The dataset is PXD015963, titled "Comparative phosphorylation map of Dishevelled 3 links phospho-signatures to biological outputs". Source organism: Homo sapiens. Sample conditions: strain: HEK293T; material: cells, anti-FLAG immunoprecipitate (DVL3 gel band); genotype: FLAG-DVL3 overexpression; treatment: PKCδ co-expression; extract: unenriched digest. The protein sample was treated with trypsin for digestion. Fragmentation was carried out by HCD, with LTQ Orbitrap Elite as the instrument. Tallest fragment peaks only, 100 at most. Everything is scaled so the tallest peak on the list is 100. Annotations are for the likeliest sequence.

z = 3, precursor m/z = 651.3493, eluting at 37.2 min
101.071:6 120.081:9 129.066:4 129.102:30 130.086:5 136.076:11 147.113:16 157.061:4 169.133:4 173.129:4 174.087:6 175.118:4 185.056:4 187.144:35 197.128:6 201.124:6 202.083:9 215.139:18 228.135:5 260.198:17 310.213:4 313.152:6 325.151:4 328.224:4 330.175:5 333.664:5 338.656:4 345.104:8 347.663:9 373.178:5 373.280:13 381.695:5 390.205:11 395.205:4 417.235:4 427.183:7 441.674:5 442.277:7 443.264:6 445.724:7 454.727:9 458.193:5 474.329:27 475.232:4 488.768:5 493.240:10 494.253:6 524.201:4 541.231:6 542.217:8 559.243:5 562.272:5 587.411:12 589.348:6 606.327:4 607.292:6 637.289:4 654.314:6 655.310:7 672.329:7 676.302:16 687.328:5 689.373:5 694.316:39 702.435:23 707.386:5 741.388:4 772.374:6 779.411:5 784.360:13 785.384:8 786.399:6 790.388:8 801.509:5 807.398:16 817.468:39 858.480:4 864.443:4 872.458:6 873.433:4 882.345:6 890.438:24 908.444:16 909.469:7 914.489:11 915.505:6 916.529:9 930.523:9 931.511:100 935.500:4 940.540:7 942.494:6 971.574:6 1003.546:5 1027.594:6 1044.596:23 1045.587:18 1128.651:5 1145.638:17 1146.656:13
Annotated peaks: 129.10 (y1-H2O); 130.09 (y1-NH3); 136.08 (imm. Y); 147.11 (y1); 173.13 (SL-CO internal); 174.09 (a2); 185.06 (b2-NH3); 187.14 (y3^2); 197.13 (LT-H2O internal); 201.12 (SL internal); 202.08 (b2); 215.14 (LT internal); 228.14 (IN internal); 260.20 (y2); 310.21 (LTI-H2O internal); 313.15 (b3-NH3); 328.22 (LTI internal); 330.18 (b3); 338.66 (b6-H2O^2); 345.10 (NN(deam)D internal); 347.66 (b6^2); 373.28 (y3); 395.21 (b7-H2O^2); 445.72 (b8-H2O^2); 454.73 (b8^2); 474.33 (y4); 475.23 (b4-H2O); 493.24 (b4); 587.41 (y5); 607.29 (b5); 676.30 (b6-H2O); 694.32 (b6); 702.44 (y6); 790.39 (b14^2); 807.40 (b7); 817.47 (y7); 890.44 (b8-H2O); 908.44 (b8); 914.49 (y8-NH3); 931.51 (y8); 1044.60 (y9); 1145.64 (y10)
Match: NSKYNSLTINN(deam)DITLLK (confidence 0.95)
Modifications: deamidation on N11 | Chemical formula: C85H142N22O30 | Theoretical neutral mass: 1951.0262 Da | Error: -0.1 ppm | Share of listed intensity explained: 64% | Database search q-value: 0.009